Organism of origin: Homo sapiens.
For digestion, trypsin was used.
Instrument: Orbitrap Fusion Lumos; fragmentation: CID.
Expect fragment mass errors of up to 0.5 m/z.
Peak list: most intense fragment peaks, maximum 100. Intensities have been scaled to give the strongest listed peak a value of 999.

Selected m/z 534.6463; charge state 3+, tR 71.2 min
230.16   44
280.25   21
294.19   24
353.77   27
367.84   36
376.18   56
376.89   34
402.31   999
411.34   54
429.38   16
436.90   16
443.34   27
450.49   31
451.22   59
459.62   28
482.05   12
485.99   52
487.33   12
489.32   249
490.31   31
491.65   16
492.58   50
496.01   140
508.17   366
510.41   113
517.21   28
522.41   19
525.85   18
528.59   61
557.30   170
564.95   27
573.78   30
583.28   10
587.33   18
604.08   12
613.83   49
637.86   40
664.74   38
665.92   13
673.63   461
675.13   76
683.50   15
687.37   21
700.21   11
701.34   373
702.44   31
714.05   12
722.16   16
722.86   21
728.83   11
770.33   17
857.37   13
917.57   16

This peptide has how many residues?
The peptide is 7 residues long.

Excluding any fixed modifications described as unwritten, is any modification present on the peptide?
Yes, it is modified: a TMT 6/10/11-plex tag on the N-terminus, a TMT 6/10/11-plex tag on K1, phosphorylation on S3 and a TMT 6/10/11-plex tag on K7.

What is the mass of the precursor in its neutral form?
1600.917 Da, from (m/z − 1.00728) × 3.

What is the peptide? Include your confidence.
(+229.16)-K(+229.16)FS(+79.97)PDLK(+229.16) - very high, 99%

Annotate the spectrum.
m/z 367.84: b2^2
m/z 376.18: y1
m/z 402.31: b3-H3PO4^2
m/z 489.32: y2
m/z 490.31: y2 M+1
m/z 508.17: y6^2
m/z 557.30: b5^2
m/z 564.95: b6-H3PO4^2
m/z 613.83: b6^2
m/z 701.34: y4
m/z 702.44: y4 M+1

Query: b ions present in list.
b2, b5 and b6.

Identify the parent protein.
Microprocessor complex subunit DGCR8 (DGCR8, Q8WYQ5), residues 107 to 113.